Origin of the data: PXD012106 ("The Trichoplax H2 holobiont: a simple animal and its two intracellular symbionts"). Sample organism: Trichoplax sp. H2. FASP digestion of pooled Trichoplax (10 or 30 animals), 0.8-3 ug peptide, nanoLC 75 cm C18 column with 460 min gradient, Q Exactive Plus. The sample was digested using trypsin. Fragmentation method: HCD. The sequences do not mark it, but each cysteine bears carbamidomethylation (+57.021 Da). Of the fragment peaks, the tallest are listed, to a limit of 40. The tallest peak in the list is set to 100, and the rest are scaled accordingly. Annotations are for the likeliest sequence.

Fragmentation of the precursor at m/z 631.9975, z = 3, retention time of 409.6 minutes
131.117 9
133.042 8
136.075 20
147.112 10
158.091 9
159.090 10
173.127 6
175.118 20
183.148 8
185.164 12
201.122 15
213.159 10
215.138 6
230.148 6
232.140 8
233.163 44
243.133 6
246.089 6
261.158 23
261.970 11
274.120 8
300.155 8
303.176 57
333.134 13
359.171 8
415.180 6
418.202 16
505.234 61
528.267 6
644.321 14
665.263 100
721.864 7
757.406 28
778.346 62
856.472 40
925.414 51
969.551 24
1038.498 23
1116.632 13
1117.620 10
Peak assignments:
133.04: immonium C(cam)
158.09: y1-NH3
175.12: y1
185.16: internal LV-CO
213.16: internal LV
215.14: internal EL-CO
230.15: b2
232.14: y2
233.16: internal LF-CO
243.13: internal EL
261.16: internal LF
274.12: internal LC
300.16: internal LGE
303.18: y3
333.13: y6++
415.18: internal DLGE
418.20: y4
505.23: y5
644.32: b6
665.26: y6
757.41: b7
778.35: y7
856.47: b8
925.41: y8
969.55: b9
1038.50: y9
1116.63: b10
Top candidate: TKDLGELVLFLCSDAGR
Match confidence: 0.99
Error: +2.1 ppm
Backbone bonds with an ion: 12 of 16
From protein: 3-oxoacyl-[acyl-carrier-protein] reductase (TRIADDRAFT_28580, B3S461)
Order taken from the database: T1-K2, D3-E6